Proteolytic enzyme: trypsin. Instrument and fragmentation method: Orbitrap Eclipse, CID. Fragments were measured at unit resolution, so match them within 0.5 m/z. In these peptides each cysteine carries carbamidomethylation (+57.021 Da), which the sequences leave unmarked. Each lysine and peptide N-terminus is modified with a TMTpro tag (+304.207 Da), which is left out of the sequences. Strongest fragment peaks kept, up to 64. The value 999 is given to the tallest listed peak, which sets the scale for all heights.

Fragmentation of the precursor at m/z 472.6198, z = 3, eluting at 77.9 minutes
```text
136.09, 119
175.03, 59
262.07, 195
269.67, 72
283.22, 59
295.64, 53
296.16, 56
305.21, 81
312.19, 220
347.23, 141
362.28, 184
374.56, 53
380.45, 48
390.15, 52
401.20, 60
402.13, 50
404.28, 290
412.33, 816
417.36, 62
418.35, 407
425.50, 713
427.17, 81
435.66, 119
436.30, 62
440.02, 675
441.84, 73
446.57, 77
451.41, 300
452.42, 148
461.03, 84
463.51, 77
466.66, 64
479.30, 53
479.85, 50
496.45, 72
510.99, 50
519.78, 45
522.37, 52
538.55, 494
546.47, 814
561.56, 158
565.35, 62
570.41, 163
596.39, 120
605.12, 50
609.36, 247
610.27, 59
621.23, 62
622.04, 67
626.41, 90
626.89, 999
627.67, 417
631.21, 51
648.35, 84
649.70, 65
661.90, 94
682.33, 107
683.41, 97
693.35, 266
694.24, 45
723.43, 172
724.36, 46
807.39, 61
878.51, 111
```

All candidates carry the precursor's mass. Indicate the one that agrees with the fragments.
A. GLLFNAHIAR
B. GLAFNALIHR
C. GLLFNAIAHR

Choice B, GLAFNALIHR.

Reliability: 99%
What each peak is:
269.67,y4^2
305.21,y5^2
312.19,y2
362.28,b1
404.28,b5^2
435.66,y7^2
440.02,b6^2
496.45,b7^2
538.55,y4
546.47,b3
609.36,y5
610.27,y5+i
693.35,b4
694.24,b4+i
723.43,y6
724.36,y6+i
807.39,b5
878.51,b6